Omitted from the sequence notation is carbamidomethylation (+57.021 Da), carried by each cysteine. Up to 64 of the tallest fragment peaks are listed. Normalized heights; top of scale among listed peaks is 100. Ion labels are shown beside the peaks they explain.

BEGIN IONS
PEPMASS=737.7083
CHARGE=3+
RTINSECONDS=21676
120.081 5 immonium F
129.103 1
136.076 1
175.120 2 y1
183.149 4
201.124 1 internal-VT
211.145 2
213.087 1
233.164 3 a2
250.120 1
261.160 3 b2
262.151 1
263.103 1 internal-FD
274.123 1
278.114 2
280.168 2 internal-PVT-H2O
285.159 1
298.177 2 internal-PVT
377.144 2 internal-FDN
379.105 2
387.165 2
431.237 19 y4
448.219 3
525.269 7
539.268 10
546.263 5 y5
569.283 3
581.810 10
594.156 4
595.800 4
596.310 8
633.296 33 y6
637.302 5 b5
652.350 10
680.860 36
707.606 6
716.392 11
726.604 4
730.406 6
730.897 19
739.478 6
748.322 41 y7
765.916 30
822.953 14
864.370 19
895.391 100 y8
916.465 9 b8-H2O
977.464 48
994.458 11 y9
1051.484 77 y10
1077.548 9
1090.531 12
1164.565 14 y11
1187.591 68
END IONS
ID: FLFDNPVTLLGVFDSDGQAR, 99%
Mods: none
Theoretical neutral mass: 2210.1008 Da
Cleavages seen: 11 of 19
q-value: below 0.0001
From protein: Seryl-tRNA synthetase (SerRS2) (TGVEG_271760, B9Q6B8)
Organism: Toxoplasma gondii
Residues whose order the peaks leave open: F1-L2, F3-N5, P6-L9, G17-A19

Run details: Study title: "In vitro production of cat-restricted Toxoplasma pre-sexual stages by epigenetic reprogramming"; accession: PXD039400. Organisms in this study: Homo sapiens and Toxoplasma gondii RH. The study tests whether the transcription factors AP2XII-1 and AP2XI-2 repress merozoite genes in Toxoplasma tachyzoites. Human fibroblasts were infected with an RH strain in which both factors carry auxin-inducible degrons. The cells were treated with indole-3-acetic acid for 24, 32 or 48 h or mock-treated, and whole-proteome changes were measured in three biological replicates per condition. Sample conditions: strain: RH AP2XII-1 mAID / AP2XI-2 mAID; material: infected human foreskin fibroblast cells; genotype: AP2XII-1 and AP2XI-2 conditional double knockdown (auxin-inducible degron); treatment: indole-3-acetic acid (AP2 depletion); time: 48 h; medium: DMEM with 10% fetal bovine serum. Protease for the digest: trypsin. Tandem mass spectra were obtained on Q Exactive HF.